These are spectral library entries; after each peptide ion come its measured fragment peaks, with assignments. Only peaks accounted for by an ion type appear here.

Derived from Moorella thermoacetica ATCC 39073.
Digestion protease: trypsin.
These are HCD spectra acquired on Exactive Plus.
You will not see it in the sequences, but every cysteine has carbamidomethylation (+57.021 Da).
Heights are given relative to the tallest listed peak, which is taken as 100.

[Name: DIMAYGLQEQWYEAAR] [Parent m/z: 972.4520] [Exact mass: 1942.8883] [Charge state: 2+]
m/z	RA	Ion
136.075	61	immonium Y
159.091	17	immonium W
175.118	68	y1
201.123	65	a2
229.117	76	b2
242.148	13	int(LQ)
246.155	15	y2
299.170	9	int(GLQ)
317.192	18	y3
360.157	68	b3
431.192	35	b4
446.233	19	y4
609.297	31	y5
795.375	33	y6
923.432	31	y7
1052.474	40	y8
1180.542	59	y9
1293.609	24	y10
1350.644	100	y11
1513.707	52	y12
1584.746	20	y13
How sure: 99%